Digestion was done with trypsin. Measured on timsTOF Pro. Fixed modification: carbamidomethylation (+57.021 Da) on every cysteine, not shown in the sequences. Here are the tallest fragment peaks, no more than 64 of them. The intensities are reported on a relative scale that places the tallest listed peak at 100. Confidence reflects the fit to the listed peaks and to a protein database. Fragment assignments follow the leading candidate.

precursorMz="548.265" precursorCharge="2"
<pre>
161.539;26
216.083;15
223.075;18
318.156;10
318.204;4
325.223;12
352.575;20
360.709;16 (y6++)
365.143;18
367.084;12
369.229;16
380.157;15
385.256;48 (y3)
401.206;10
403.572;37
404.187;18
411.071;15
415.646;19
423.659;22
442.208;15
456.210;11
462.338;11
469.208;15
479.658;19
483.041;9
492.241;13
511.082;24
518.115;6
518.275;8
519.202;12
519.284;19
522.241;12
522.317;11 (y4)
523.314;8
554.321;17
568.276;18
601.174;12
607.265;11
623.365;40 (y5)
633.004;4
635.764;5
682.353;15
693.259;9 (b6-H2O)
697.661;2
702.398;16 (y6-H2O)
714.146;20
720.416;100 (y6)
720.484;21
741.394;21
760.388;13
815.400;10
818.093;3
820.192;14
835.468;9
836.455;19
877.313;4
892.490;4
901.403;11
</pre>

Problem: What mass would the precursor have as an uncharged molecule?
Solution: Subtract 1.00728 from the m/z and multiply the result by 2: 1094.515 Da.

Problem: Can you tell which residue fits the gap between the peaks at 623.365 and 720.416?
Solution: The interval measures 97.051 and matches proline (P), residue mass 97.053.

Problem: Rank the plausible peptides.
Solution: EMDPTHPIR
Match confidence: 98%

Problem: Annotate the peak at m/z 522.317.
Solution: Ion y4 is the peak at m/z 522.317: the last 4 residues (HPIR), charge 1+.

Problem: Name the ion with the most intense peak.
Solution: m/z 720.416, ion y6, the last 6 residues (PTHPIR), charge 1+.

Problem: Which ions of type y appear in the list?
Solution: y3, y4, y5 and y6.

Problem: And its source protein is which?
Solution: 14-3-3C2 protein (Q6UFZ6, Oncorhynchus mykiss), residues 159 to 167; the same sequence is also encoded elsewhere (other genes: 5).